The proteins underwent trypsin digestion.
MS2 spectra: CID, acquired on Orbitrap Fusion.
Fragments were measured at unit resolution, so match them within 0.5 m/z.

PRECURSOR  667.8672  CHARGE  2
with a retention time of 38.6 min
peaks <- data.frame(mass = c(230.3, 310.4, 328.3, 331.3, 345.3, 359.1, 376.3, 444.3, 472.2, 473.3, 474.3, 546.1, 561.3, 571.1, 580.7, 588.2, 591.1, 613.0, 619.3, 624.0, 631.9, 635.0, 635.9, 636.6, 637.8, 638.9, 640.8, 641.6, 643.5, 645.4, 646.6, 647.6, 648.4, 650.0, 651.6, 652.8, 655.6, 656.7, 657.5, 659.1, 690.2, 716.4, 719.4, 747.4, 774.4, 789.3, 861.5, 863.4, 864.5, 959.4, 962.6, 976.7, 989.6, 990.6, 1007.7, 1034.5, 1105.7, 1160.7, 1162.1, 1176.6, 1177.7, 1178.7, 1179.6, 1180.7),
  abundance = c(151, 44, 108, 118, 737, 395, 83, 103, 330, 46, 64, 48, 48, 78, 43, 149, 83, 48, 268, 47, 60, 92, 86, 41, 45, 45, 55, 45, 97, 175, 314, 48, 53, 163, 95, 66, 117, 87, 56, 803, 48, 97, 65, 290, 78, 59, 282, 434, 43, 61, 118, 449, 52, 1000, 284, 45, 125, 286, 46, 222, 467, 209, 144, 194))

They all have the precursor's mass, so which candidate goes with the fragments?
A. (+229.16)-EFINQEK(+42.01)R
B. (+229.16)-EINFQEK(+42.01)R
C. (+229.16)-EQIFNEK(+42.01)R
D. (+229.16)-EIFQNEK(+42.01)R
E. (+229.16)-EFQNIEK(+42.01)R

Option D, (+229.16)-EIFQNEK(+42.01)R.

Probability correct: 99%
Assigned peaks: 990.6 b6 | 659.1 precursor-H2O 2+ | 345.3 y2 | 976.7 y7 | 863.4 y6 | 359.1 b1 | 472.2 b2 | 747.4 b4 | 1160.7 b7 | 861.5 b5 | 619.3 b3 | 588.2 y4 | 331.3 a1 | 328.3 y2-NH3 | 444.3 a2 | 716.4 y5 | 719.4 a4 | 474.3 y3 | 959.4 y7-NH3 | 473.3 b2 iso1 | 864.5 y6 iso1